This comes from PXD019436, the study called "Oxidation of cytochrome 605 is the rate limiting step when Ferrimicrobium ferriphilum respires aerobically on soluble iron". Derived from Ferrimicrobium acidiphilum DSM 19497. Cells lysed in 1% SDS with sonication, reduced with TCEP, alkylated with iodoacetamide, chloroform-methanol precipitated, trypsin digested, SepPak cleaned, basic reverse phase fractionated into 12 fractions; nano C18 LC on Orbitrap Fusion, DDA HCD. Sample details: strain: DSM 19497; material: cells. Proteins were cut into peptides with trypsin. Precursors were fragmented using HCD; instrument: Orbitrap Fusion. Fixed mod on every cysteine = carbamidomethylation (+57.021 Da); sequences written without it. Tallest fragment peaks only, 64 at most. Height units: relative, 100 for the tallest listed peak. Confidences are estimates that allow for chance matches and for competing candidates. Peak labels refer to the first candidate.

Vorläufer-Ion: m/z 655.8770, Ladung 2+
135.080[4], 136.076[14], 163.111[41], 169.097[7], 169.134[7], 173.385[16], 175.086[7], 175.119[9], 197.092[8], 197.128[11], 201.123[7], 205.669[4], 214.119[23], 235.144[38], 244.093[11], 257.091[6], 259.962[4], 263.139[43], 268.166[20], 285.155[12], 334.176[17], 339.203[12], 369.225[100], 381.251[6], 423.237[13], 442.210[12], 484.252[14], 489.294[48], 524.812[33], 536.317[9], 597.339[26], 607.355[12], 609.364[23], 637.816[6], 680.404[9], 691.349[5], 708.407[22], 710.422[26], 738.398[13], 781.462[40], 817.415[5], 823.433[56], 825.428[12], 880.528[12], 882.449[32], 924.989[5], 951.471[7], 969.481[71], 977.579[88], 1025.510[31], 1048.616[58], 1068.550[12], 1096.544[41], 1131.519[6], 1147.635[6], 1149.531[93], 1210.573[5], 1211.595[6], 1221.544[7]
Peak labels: 175.119 -> y1 +R, 369.225 -> y3 +PP, 484.252 -> y4 +D, 597.339 -> y5 +L, 710.422 -> y6 +I, 781.462 -> y7 +A, 880.528 -> y8 +V, 977.579 -> y9 +P, 489.294 -> y9++, 1048.616 -> y10 +A, 524.812 -> y10++, 263.139 -> b2 +YV, 334.176 -> b3 +A, 235.144 -> a2, 169.097 -> internal-AP, 169.134 -> internal-PV-CO, 197.128 -> internal-PV, 268.166 -> internal-VAP, 339.203 -> internal-APVA, 381.251 -> internal-PVAI, 609.364 -> internal-PVAILD, 136.076 -> immonium Y
Peptide call: YVAPVAILDPPR (99%)
Modified residues: none; Formula: C62H99N15O16; Monoisotopic mass: 1309.7394 Da; Mass error: +0.0 ppm; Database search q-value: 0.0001; Species: Ferrimicrobium acidiphilum; Residues the ladder does not order: Y1-V2